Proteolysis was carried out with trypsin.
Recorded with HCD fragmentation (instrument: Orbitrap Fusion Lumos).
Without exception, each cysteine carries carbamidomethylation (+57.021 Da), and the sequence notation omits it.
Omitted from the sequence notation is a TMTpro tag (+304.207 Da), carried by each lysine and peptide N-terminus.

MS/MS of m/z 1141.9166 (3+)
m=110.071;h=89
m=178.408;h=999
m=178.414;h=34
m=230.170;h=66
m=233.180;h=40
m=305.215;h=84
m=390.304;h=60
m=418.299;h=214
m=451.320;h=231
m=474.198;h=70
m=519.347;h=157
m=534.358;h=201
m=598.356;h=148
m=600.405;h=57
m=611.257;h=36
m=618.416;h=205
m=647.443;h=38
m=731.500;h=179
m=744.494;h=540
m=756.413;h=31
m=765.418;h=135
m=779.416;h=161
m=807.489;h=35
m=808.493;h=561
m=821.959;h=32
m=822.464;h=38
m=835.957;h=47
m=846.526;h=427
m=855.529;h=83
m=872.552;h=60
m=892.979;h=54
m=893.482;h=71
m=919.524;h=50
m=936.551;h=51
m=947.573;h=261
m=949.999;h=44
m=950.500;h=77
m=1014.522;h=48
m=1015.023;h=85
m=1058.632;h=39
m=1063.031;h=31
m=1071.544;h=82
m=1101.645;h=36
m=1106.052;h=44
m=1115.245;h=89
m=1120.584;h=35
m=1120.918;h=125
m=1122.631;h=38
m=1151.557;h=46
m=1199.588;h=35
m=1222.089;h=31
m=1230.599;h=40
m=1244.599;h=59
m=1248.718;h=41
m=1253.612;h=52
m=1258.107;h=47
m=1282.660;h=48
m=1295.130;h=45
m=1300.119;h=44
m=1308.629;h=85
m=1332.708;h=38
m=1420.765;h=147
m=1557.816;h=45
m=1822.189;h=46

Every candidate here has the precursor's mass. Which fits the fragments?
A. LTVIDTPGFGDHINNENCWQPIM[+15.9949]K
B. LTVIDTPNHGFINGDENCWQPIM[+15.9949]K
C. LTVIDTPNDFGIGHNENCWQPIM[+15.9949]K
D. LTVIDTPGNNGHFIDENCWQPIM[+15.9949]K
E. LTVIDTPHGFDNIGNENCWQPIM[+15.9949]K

Best fit: A
The b and y ion matches total 25 for A, 18 for B, 20 for C, 20 for D and 19 for E.

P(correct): 99%
Ion assignments:
110.07: imm. H
305.22: whole tag
390.30: a1
418.30: b1
451.32: y1
474.20: internal-PGFGD
519.35: b2
534.36: y2-CH4SO
598.36: y2
600.41: b3-H2O
611.26: internal-PGFGDH
618.42: b3
647.44: y3-CH4SO
731.50: b4
744.49: y4-CH4SO
779.42: b12(2+)
808.49: y4
835.96: b13(2+)
846.53: b5
872.55: y5-CH4SO
892.98: b14(2+)
893.48: b14(2+)+i
919.52: y5-NH3
936.55: y5
947.57: b6
950.00: b15(2+)
950.50: b15(2+)+i
1014.52: b16(2+)
1015.02: b16(2+)+i
1058.63: y6-CH4SO
1063.03: b17-NH3(2+)
1071.54: b17(2+)
1101.65: b8
1120.58: prec-CH4SO(3+)
1120.92: prec-CH4SO(3+)+i
1122.63: y6
1151.56: b18(2+)
1244.60: b19(2+)
1248.72: b9
1282.66: y7
1300.12: b20-NH3(2+)
1308.63: b20(2+)
1332.71: y8-CH4SO
1420.77: b11
1557.82: b12